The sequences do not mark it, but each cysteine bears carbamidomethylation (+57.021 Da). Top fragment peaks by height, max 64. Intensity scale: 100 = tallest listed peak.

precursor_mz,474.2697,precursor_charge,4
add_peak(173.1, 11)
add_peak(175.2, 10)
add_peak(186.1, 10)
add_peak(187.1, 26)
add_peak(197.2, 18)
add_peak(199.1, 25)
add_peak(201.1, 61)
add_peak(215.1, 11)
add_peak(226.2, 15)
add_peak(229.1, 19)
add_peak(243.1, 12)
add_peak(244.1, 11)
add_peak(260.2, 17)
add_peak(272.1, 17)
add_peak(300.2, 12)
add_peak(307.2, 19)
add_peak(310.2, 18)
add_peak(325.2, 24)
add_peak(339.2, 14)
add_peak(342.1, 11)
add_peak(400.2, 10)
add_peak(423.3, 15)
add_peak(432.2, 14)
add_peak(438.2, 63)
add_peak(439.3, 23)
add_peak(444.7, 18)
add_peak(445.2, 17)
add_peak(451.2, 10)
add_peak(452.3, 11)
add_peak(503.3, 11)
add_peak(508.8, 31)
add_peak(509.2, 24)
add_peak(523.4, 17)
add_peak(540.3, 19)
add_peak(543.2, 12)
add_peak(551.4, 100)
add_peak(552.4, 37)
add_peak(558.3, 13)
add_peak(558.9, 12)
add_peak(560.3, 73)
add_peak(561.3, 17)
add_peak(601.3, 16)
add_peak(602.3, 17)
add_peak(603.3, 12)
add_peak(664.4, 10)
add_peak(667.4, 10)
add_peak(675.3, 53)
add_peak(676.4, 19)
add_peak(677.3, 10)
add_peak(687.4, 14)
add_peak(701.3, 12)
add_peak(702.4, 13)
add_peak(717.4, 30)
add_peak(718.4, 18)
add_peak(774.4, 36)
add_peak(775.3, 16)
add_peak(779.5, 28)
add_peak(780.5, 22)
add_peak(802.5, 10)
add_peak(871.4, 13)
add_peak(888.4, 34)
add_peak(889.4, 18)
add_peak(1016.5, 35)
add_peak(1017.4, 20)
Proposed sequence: KPVLILDVGANVDCRPK
Match confidence: high, 99%
Modified residues: only the fixed ones; Chemical formula: C83H144N24O24S; Error: -0.5 ppm; Cleavages seen: 12 of 16; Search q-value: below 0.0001; Measured neutral mass: 1893.050 Da; Residues whose order the peaks leave open: K1-P2, G9-A10, R15-K17
Explained peaks: 400.2: y3, 201.1: y3++, 560.3: y4, 675.3: y5, 774.4: y6, 888.4: y7, 444.7: y7++, 1016.5: y9, 508.8: y9++, 558.3: y10++, 226.2: b2, 325.2: b3, 438.2: b4, 551.4: b5, 664.4: b6, 779.5: b7, 543.2: y4-NH3, 871.4: y7-NH3, 307.2: b3-H2O, 523.4: a5, 439.3: b4 isotope, 552.4: b5 isotope, 561.3: y4 isotope, 676.4: y5 isotope, 775.3: y6 isotope, 889.4: y7 isotope, 1017.4: y9 isotope

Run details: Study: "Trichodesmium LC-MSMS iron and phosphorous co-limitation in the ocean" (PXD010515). Species: Trichodesmium erythraeum IMS101. Sample conditions: strain: IMS101. Proteolysis was carried out with trypsin. The instrument in this experiment was Orbitrap Fusion. MS2 resolution: low (0.5 m/z tolerance).